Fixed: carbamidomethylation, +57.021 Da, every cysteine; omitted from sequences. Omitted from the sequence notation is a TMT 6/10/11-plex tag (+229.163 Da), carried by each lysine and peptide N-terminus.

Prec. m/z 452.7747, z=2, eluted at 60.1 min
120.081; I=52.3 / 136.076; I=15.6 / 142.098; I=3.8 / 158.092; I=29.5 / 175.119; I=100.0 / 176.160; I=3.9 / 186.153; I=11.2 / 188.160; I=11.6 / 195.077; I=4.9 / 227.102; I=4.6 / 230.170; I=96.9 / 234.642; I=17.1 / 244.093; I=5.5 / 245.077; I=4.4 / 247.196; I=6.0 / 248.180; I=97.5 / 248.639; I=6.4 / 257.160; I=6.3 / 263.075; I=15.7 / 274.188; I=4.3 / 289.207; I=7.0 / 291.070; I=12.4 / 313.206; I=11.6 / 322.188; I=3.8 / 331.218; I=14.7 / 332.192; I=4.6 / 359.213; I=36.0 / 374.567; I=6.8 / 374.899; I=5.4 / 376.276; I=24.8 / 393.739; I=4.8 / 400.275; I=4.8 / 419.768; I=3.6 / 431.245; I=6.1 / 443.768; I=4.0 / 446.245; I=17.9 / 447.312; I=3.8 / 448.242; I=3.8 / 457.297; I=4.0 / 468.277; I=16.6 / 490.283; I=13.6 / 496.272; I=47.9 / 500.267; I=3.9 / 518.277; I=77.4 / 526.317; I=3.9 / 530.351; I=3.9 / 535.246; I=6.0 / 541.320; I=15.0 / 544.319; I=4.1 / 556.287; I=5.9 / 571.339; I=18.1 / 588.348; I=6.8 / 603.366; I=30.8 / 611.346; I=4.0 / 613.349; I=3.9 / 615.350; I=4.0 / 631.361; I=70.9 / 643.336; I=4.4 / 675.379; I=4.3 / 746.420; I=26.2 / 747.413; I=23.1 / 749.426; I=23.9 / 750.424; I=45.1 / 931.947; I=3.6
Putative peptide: SGGSIVR
Match confidence: moderate
Competing matches: SGGSLVR, very weak
Labelled peaks for the first candidate:
mz,ion
175.119,y1+
230.170,tag ion
518.277,b4+
631.361,b5+
603.366,a5+
158.092,y1-NH3+
490.283,a4+
289.207,a1+
588.348,y6+
257.160,y2-NH3+
431.245,b3+
274.188,y2+
443.768,prec-H2O++
500.267,b4-H2O+
613.349,b5-H2O+

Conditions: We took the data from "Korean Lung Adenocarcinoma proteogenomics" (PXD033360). The biological source of the sample is Homo sapiens. Proteogenomic study of lung adenocarcinoma in never-smokers lacking EGFR and ALK alterations, integrating genome, transcriptome and TMT-based proteome and phosphoproteome of tumors and adjacent normal tissue. Tumors were classified into proliferation, immune, angiogenesis and metabolism subgroups with distinct outcomes. Each run is one high-pH fraction of a TMT 10-plex set mixing several patients' samples. Experimental condition: material: lung tissue; clinical group: never-smoker lung adenocarcinoma without EGFR or ALK alteration; extract: tryptic peptides, high-pH reversed-phase fraction, global proteome; fraction: 12. The digestion used trypsin. Which instrument and fragmentation? Q Exactive and HCD.